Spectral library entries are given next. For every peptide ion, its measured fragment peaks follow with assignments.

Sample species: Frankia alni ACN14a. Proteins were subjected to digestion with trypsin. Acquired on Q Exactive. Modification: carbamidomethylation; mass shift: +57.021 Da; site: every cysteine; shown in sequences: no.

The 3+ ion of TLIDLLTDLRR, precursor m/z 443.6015
101.07 9
112.09 3 imm(R-17)
142.12 2
143.12 5
169.13 2
175.12 15 y1
183.11 1
187.14 100 a2
199.18 7 int LI-28
201.12 7 int ID-28
215.14 20 b2
222.66 13 y3^2+
227.18 2 int LI
229.12 10 int ID
288.20 2
330.69 2 y5^2+
342.20 8 int LID
387.24 6 y6^2+
425.24 1 b4-18
427.28 3 y3-17
434.77 1 y7-18^2+
445.30 1
455.28 1 int LIDL
492.78 3 y8-17^2+
501.29 36 y8^2+
542.31 2 y4-17
548.83 2 y9-18^2+
557.83 75 y9^2+
600.35 1
614.37 9 y10^2+
642.37 2 y5-18
643.36 8 y5-17
660.38 3 y5
756.44 5 y6-17
773.46 1 y6
827.47 1
869.53 2
940.55 3
958.56 2
984.55 3 y8-17
ID confidence: 99%